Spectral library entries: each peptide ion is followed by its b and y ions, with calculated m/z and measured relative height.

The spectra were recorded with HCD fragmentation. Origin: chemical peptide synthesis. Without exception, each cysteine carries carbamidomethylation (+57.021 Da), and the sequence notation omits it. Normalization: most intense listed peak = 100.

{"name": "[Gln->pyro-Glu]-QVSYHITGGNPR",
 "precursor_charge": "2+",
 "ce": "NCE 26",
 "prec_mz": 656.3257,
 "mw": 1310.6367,
 "mz": [175.119, 272.172, 298.140, 386.215, 426.228, 500.258, 507.759, 551.275, 598.262, 601.305, 711.346, 714.389, 812.394, 851.448, 869.415, 926.437, 1040.480],
 "intensity": [2, 9, 2, 2, 48, 27, 9, 12, 63, 100, 33, 59, 11, 20, 1, 1, 8],
 "ann": ["y1", "y2", "b3", "y3", "y8 2+", "y5", "y9 2+", "y10 2+", "b5", "y6", "b6", "y7", "b7", "y8", "b8", "b9", "b10"]}

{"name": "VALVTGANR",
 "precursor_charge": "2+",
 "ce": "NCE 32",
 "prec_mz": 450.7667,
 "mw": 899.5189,
 "mz": [171.113, 175.119, 259.638, 284.197, 289.162, 360.199, 383.265, 417.220, 518.268, 617.337, 730.421, 801.458],
 "intensity": [43, 6, 1, 29, 1, 3, 2, 26, 100, 52, 37, 15],
 "ann": ["b2", "y1", "y5 2+", "b3", "y2", "y3", "b4", "y4", "y5", "y6", "y7", "y8"]}

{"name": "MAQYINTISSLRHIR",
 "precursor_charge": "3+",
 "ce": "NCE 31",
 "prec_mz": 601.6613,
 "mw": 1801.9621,
 "mz": [175.119, 203.085, 331.143, 425.262, 434.759, 491.301, 494.207, 541.825, 598.847, 655.389, 736.920, 800.950, 836.468],
 "intensity": [9, 14, 15, 3, 4, 5, 4, 10, 46, 57, 100, 57, 38],
 "ann": ["y1", "b2", "b3", "y3", "y7 2+", "y8 2+", "b4", "y9 2+", "y10 2+", "y11 2+", "y12 2+", "y13 2+", "y14 2+"]}

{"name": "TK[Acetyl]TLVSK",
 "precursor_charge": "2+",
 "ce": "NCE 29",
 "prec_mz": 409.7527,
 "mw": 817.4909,
 "mz": [147.113, 234.145, 272.160, 333.213, 359.229, 373.208, 446.297, 486.292, 547.345, 717.451],
 "intensity": [37, 64, 38, 28, 14, 14, 14, 5, 100, 22],
 "ann": ["y1", "y2", "b2", "y3", "y6 2+", "b3", "y4", "b4", "y5", "y6"]}

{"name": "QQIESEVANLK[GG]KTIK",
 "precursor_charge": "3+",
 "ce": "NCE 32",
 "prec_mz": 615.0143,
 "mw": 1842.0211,
 "mz": [147.113, 257.124, 260.197, 361.245, 366.242, 422.784, 479.806, 489.340, 515.324, 564.859, 629.380, 672.896, 731.477, 737.417, 793.959, 814.394, 844.561, 958.604, 1029.641, 1128.710, 1344.785],
 "intensity": [51, 19, 13, 17, 7, 10, 18, 27, 18, 33, 20, 100, 48, 99, 62, 9, 24, 62, 61, 15, 8],
 "ann": ["y1", "b2", "y2", "y3", "y5 2+", "y6 2+", "y7 2+", "y4", "y8 2+", "y9 2+", "y10 2+", "y11 2+", "y5", "y12 2+", "y13 2+", "b7", "y6", "y7", "y8", "y9", "y11"]}

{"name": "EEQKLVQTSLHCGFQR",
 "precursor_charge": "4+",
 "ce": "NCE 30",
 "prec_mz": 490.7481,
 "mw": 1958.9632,
 "mz": [175.119, 259.092, 303.178, 334.153, 335.496, 402.682, 450.246, 459.224, 485.242, 502.740, 504.249, 507.267, 522.272, 525.280, 553.264, 617.293, 628.330, 666.828, 667.298, 723.370, 804.357, 917.441, 1004.473, 1105.521],
 "intensity": [14, 3, 9, 3, 1, 66, 7, 23, 1, 41, 1, 36, 7, 14, 100, 36, 6, 20, 83, 19, 41, 7, 11, 6],
 "ann": ["y1", "b2", "y2", "y5 2+", "y8 3+", "y6 2+", "y3", "y7 2+", "b12 3+", "y8 2+", "b13 3+", "y4", "b9 2+", "y13 3+", "y9 2+", "y10 2+", "b5", "y11 2+", "y5", "y12 2+", "y6", "y7", "y8", "y9"]}

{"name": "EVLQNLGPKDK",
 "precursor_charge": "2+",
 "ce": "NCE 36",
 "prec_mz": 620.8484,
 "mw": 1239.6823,
 "mz": [147.113, 229.118, 262.140, 342.202, 386.222, 390.235, 487.287, 506.793, 544.309, 657.393, 754.409, 771.436, 899.495, 1012.579],
 "intensity": [43, 74, 35, 7, 7, 7, 62, 21, 100, 39, 30, 90, 34, 63],
 "ann": ["y1", "b2", "y2", "b3", "y7 2+", "y3", "y4", "y9 2+", "y5", "y6", "b7", "y7", "y8", "y9"]}

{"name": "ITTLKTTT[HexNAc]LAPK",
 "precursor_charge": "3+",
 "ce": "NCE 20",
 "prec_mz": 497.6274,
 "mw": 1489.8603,
 "mz": [215.139, 244.166, 315.203, 429.271, 557.366, 588.348, 624.358, 638.872, 658.413, 689.395, 732.414],
 "intensity": [35, 24, 6, 2, 3, 18, 12, 100, 3, 55, 3],
 "ann": ["b2", "y2", "y3", "b4", "b5", "y9 2+", "b10 2+", "y10 2+", "b6", "y11 2+", "y5"]}